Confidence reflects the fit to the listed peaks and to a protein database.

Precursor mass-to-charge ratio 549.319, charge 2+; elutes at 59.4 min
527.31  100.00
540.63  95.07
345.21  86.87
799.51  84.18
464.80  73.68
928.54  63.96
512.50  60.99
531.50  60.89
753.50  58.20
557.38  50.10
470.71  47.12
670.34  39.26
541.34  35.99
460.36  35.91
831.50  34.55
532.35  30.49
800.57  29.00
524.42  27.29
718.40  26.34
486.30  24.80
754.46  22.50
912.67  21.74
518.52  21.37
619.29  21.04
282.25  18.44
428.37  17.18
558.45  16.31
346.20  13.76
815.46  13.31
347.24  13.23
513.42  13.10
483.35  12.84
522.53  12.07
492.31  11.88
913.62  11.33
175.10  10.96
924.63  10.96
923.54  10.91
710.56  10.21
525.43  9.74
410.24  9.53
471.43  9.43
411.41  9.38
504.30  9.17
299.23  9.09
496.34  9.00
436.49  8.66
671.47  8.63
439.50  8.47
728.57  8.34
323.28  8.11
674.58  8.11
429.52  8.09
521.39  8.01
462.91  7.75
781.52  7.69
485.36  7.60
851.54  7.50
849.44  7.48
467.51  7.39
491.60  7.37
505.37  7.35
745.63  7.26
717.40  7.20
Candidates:
#1 [+57.0215]-KLELPDGIR, probability 60%
#2 K[+57.0215]LELPDGIR, probability 10%
Same sequence; the site is what is uncertain.
Neutral mass: 1096.623 Da
Assigned peaks (top candidate):
175.10,y1 +R
345.21,y3 +GI
460.36,y4 +D
557.38,y5 +P
670.34,y6 +L
799.51,y7 +E
912.67,y8 +L
299.23,b2 +[+57.0215]-KL
428.37,b3 +E
541.34,b4 +L
753.50,b6 +PD
923.54,b8 +GI
781.52,y7-H2O
282.25,b2-NH3
410.24,b3-H2O
524.42,b4-NH3
540.63,precursor-H2O²⁺
525.43,b4-NH3 13C
558.45,y5 13C
671.47,y6 13C
754.46,b6 13C
800.57,y7 13C
913.62,y8 13C

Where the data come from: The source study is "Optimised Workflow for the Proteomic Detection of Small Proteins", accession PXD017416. The sample originates from Bacillus subtilis subsp. subtilis str. 168. Sample conditions: strain: 168 trp+; material: cells; extract: trypsin digest; method: LTQ Orbitrap Elite, CID. The enzyme used for digestion was trypsin. Peptide fragmentation: CID. Fragment m/z values are accurate only to about 0.5.